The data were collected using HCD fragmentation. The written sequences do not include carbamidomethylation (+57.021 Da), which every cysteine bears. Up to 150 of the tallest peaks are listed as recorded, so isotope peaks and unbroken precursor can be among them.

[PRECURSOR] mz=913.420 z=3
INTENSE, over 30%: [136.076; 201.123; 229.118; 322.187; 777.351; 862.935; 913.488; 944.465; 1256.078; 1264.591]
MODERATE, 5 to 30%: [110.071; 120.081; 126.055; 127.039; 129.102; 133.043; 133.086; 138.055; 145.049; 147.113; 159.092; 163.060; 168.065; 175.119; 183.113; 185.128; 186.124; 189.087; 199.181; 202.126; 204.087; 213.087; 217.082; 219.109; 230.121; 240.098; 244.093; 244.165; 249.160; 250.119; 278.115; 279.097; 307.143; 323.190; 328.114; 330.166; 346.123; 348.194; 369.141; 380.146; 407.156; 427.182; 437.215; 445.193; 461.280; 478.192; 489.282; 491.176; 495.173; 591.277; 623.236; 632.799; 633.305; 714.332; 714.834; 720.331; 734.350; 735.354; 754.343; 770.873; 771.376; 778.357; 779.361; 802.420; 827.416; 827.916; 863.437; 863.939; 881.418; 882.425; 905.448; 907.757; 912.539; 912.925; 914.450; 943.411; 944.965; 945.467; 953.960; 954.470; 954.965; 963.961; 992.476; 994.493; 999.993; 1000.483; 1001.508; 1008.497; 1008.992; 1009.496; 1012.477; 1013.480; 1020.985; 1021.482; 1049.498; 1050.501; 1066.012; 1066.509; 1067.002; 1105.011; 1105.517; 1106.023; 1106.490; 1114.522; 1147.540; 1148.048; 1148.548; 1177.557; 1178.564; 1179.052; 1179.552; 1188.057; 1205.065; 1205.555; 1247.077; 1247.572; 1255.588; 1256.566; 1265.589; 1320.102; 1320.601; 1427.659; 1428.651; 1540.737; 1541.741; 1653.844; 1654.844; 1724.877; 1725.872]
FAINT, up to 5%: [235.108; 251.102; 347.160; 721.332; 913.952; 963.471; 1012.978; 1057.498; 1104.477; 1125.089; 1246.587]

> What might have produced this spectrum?
VETDYDQYALLYSQGSKGPGEDFR, probability 0.90

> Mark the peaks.
- 175.119: y1
- 322.187: y2
- 437.215: y3
- 219.109: y3++
- 720.331: y6
- 777.351: y7
- 905.448: y8
- 992.476: y9
- 1049.498: y10
- 1177.557: y11
- 1264.591: y12
- 632.799: y12++
- 1427.659: y13
- 714.332: y13++
- 1540.737: y14
- 770.873: y14++
- 827.416: y15++
- 1724.877: y16
- 862.935: y16++
- 944.465: y17++
- 1008.497: y18++
- 1066.012: y19++
- 1147.540: y20++
- 1205.065: y21++
- 1255.588: y22++
- 1320.102: y23++
- 229.118: b2
- 330.166: b3
- 445.193: b4
- 1246.587: y12-H2O
- 999.993: y18-NH3++
- 1057.498: y19-NH3++
- 427.182: b4-H2O
- 201.123: a2
- 907.757: prec-NH3+++
- 185.128: int(AL)
- 186.124: int(KG)
- 189.087: int(TD-CO)
- 217.082: int(TD)
- 235.108: int(YA)
- 244.093: int(DQ)
- 251.102: int(YS)
- 279.097: int(DY)
- 328.114: int(ETD-H2O)
- 346.123: int(ETD)
- 348.194: int(YAL)
- 380.146: int(TDY)
- 407.156: int(YDQ)
- 478.192: int(DQYA)
- 495.173: int(TDYD)
- 120.081: immonium F
- 136.076: immonium Y
- 202.126: a2 isotope
- 230.121: b2 isotope
- 323.190: y2 isotope
- 633.305: y12++ isotope
- 714.834: y13++ isotope
- 721.332: y6 isotope
- 771.376: y14++ isotope
- 778.357: y7 isotope
- 779.361: y7 2nd isotope
- 827.916: y15++ isotope
- 863.437: y16++ isotope
- 863.939: y16++ 2nd isotope
- 944.965: y17++ isotope
- 945.467: y17++ 2nd isotope
- 1008.992: y18++ isotope
- 1009.496: y18++ 2nd isotope
- 1050.501: y10 isotope
- 1066.509: y19++ isotope
- 1067.002: y19++ 2nd isotope
- 1148.048: y20++ isotope
- 1148.548: y20++ 2nd isotope
- 1178.564: y11 isotope
- 1265.589: y12 isotope
- 1320.601: y23++ isotope
- 1428.651: y13 isotope
- 1541.741: y14 isotope
- 1725.872: y16 isotope